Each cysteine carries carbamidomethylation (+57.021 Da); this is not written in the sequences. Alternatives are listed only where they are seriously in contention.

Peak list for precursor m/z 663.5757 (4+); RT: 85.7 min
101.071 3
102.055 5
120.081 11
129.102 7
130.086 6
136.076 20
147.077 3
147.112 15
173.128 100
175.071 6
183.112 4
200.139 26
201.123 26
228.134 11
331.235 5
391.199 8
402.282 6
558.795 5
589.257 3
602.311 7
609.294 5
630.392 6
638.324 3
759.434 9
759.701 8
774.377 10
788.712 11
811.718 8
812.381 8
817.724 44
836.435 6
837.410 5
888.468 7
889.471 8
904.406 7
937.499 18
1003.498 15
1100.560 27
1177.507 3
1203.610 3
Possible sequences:
#1 SLSSGSSRDVQGTDASLDEELDRVK	0.99
Modified residues: none
Calculated monoisotopic mass: 2650.2682 Da
Precursor error: +2.1 ppm
Protein match: Stomatin-like protein 2, mitochondrial (STOML2, Q9UJZ1)
Species: Homo sapiens
Measured neutral mass: 2650.274 Da
Interpreted peaks: 147.11 is y1+; 402.28 is y3+; 630.39 is y5+; 759.43 is y6+; 888.47 is y7+; 1003.50 is y8+; 558.80 is y9++; 1203.61 is y10+; 602.31 is y10++; 774.38 is y14++; 759.70 is y21+++; 788.71 is y22+++; 817.72 is y23+++; 201.12 is b2+; 129.10 is y1-H2O+; 130.09 is y1-NH3+; 183.11 is b2-H2O+; 173.13 is a2+; 147.08 is internal SS-CO; 175.07 is internal SS; 200.14 is internal VQ-CO; 228.13 is internal VQ; 101.07 is Imm-Q; 102.06 is Imm-E; 889.47 is y7+ M+1

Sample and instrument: Sample: Homo sapiens. Conditions of this sample: method: Q Exactive, LC-MS/MS. These are HCD spectra.